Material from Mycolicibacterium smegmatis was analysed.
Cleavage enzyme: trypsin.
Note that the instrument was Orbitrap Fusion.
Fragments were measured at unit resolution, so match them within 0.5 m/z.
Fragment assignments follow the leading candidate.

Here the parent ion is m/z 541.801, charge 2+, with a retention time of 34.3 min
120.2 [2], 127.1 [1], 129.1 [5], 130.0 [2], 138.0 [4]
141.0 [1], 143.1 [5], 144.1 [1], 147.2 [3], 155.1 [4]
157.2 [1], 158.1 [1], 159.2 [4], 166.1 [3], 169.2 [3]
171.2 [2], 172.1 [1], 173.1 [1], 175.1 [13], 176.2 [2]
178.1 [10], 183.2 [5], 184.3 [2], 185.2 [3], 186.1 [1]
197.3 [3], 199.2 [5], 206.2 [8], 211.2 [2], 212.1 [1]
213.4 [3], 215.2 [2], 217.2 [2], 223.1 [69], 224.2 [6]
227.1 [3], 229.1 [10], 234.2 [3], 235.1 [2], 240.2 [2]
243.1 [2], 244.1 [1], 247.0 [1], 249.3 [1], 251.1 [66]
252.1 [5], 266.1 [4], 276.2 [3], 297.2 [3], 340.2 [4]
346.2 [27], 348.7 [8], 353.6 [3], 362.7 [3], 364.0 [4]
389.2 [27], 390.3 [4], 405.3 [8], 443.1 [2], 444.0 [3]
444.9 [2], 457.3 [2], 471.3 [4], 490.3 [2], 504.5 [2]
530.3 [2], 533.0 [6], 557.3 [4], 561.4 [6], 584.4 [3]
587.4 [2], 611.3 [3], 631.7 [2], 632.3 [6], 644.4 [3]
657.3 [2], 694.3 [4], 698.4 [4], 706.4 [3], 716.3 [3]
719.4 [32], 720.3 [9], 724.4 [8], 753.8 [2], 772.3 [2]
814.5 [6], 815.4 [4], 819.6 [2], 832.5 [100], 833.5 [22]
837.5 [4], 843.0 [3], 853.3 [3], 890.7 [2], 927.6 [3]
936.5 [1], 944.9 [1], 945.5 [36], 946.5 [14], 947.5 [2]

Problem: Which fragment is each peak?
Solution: 175.1 y1 +R | 276.2 y2 +T | 389.2 y3 +L | 632.3 y6 +AGD | 719.4 y7 +S | 832.5 y8 +L | 945.5 y9 +L | 251.1 b2 +HL | 694.3 b7 | 814.5 y8-H2O | 927.6 y9-H2O | 346.2 b3-H2O | 223.1 a2 | 390.3 y3 13C | 720.3 y7 13C | 833.5 y8 13C | 946.5 y9 13C

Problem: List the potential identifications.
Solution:
#1 HLLSAGDLTR (99%)

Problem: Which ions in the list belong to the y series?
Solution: y1, y2, y3, y6, y7, y8 and y9.

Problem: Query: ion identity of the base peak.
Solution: The ion observed at m/z 832.5 is y8. It represents the last 8 residues (LSAGDLTR), charge 1+.

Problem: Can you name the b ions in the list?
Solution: b2 and b7.

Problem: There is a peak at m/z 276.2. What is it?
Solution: The signal at m/z 276.2 is annotated y2: the last 2 residues (TR), charge 1+.